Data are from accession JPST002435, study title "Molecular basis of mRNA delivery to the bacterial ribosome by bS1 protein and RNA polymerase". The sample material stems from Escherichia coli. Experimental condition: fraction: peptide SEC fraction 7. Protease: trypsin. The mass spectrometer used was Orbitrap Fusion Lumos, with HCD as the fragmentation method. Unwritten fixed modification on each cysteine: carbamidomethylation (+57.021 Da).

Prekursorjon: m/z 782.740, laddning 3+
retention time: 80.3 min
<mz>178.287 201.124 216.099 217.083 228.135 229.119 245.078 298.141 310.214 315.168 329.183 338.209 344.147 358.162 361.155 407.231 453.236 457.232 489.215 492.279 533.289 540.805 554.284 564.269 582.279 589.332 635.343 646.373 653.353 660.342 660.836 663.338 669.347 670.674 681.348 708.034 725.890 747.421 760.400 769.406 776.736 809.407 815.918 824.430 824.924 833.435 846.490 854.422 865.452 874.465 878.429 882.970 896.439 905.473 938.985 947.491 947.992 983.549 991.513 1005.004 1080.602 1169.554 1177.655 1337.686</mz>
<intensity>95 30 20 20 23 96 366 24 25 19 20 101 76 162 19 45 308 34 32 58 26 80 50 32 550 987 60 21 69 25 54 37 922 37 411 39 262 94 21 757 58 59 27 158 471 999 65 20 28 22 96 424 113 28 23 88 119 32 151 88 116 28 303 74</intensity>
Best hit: (pyro)-QLLDEVQSICPPHVTIMQVR
Estimated confidence: very strong
Runners-up: none
Modified residues: cyclisation to pyroglutamate on the N-terminus
Calculated monoisotopic mass: 2345.1872 Da
Matched intensity: 96%
Bonds covered: 15 of 19
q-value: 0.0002
Source protein: UTP--glucose-1-phosphate uridylyltransferase (galU, P0AEP5)
Observed mass: 2345.198 Da
Marked peaks: 201.124: int(SI), 216.099: int(QS), 217.083: int(DE-CO), 228.135: int(VQ), 229.119: int(LD), 245.078: int(DE), 310.214: a3, 315.168: int(VQS), 329.183: int(QSI), 338.209: b3, 344.147: int(DEV), 358.162: int(LDE), 361.155: int(SIC), 453.236: b4, 457.232: int(LDEV), 489.215: int(QSIC), 492.279: y8++, 533.289: y4, 540.805: y9++, 554.284: a5, 564.269: b5-H2O, 582.279: b5, 589.332: y10++, 646.373: y5, 653.353: a6, 660.342: y11-H2O++, 660.836: y11-NH3++, 663.338: b6-H2O, 669.347: y11++, 681.348: b6, 708.034: y18+++, 725.890: y12++, 747.421: y6, 760.400: y13-H2O++, 769.406: y13++, 776.736: p-H2O+++, 809.407: b7, 824.430: y14-H2O++, 824.924: y14-NH3++, 833.435: y14++, 846.490: y7, 874.465: y15-NH3++, 878.429: b8-H2O, 882.970: y15++, 896.439: b8, 938.985: y16-NH3++, 947.491: y16++, 947.992: y16++ 13C, 983.549: y8, 991.513: b9-H2O, 1005.004: y17++, 1080.602: y9, 1169.554: b10, 1177.655: y10, 1337.686: y11